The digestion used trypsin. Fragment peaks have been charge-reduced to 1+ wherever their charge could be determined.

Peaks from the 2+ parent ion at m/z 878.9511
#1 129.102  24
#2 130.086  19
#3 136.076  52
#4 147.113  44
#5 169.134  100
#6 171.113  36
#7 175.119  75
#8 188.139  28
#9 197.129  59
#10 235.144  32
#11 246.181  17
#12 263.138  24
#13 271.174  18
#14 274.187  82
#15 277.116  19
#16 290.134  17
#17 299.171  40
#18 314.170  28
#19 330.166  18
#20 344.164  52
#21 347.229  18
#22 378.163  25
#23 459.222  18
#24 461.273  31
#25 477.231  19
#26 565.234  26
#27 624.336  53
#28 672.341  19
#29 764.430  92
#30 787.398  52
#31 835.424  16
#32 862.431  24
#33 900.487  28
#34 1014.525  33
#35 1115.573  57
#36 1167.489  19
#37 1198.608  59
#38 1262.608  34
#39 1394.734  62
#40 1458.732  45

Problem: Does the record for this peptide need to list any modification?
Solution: Yes, record oxidation on M6.

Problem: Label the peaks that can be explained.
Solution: 147.113 [y1], 246.181 [y2], 347.229 [y3], 461.273 [y4], 624.336 [y5], 787.398 [y6], 900.487 [y7], 1014.525 [y8], 1115.573 [y9], 1262.608 [y10], 1458.732 [y12], 171.113 [b2], 299.171 [b3], 129.102 [y1-H2O], 130.086 [y1-NH3], 1198.608 [y10-CH4SO], 672.341 [y11-H2O^2+], 1394.734 [y12-CH4SO], 271.174 [a3], 344.164 [internal PVM(+15.99)], 136.076 [imm Y]

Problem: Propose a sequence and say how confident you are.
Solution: LGQPVM(+15.99)TNLYYNTVK
Est. probability: 99%

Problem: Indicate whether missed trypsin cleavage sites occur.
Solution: No site was missed.